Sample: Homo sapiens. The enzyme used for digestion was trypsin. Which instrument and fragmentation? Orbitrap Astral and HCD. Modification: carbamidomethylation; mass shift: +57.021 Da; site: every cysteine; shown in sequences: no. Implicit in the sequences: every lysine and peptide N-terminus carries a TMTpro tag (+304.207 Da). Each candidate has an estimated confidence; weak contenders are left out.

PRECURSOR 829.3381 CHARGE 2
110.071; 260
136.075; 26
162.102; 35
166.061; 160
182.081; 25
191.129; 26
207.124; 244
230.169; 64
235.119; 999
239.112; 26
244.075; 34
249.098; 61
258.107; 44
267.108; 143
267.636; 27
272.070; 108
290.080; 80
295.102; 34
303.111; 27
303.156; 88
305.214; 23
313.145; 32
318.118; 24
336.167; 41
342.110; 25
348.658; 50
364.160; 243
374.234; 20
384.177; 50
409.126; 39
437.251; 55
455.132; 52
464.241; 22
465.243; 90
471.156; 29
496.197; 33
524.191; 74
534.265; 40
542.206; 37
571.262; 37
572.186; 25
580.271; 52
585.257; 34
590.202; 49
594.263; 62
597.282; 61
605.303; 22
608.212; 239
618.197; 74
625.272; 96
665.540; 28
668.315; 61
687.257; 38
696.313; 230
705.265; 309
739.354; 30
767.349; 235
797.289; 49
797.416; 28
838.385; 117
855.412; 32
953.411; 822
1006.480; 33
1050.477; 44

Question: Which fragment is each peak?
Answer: y_1 +Y (182.08); y_2 +C (342.11); y_3 +E (471.16); y_4 +H (608.21); y_5 +P (705.27); b_1 +C (465.24); b_2 +C (625.27); b_3 +A (696.31); b_4 +A (767.35); b_5 +A (838.39); b_6 +D (953.41); b_7 +P (1050.48); b_8^2+ +H (594.26); y_4-H2O (590.20); y_5-H2O (687.26); b_8-H2O^2+ (585.26); a_1 (437.25); a_2 (597.28); a_3 (668.32); a_4 (739.35); internal PH-CO (207.12); internal PH (235.12); internal HE-CO (239.11); internal HE-H2O (249.10); internal AAD (258.11); internal HE (267.11); internal EC-H2O (272.07); internal EC (290.08); internal CAA (303.11); internal PHE (364.16); internal PHEC (524.19); imm(H) (110.07); imm(Y) (136.08); whole tag (305.21)

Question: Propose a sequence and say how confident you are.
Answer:
1. CCAAADPHECY (0.99)

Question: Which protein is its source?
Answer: Albumin (ALB, P02768), residues 384 to 394.